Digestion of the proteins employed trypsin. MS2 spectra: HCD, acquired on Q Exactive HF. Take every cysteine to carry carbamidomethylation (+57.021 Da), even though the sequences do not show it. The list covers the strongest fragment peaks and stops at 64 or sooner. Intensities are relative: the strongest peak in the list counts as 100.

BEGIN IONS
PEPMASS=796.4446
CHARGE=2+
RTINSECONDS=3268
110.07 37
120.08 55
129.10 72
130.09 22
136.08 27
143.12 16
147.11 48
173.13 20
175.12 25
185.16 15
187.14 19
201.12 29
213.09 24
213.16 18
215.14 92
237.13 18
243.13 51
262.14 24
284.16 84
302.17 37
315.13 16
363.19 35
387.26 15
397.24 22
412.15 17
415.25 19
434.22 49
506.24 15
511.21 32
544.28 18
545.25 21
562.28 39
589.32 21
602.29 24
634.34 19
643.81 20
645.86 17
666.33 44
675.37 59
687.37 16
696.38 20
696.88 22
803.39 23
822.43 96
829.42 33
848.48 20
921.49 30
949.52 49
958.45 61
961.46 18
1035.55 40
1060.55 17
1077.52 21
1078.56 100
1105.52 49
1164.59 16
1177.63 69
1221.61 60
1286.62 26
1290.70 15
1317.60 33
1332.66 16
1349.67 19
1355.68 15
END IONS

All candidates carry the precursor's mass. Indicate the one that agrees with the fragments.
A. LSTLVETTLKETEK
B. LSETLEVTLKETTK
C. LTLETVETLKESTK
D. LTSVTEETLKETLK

A, namely LSTLVETTLKETEK. b and y ions matched: 14 for A, 3 for B, 2 for C and 5 for D.

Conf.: 0.99
Identified fragments: y_1 at 147.11 | y_4 at 506.24 | y_5 at 634.34 | y_7 at 848.48 | y_8 at 949.52 | y_9 at 1078.56 | y_10 at 1177.63 | y_10^2+ at 589.32 | y_11 at 1290.70 | y_11^2+ at 645.86 | y_12^2+ at 696.38 | b_2 at 201.12 | b_3 at 302.17 | b_4 at 415.25 | y_1-18 at 129.10 | y_1-17 at 130.09 | y_9-18 at 1060.55 | y_12-18^2+ at 687.37 | b_3-18 at 284.16 | b_4-18 at 397.24 | a_2 at 173.13 | a_4 at 387.26 | y_12^2+ isotope at 696.88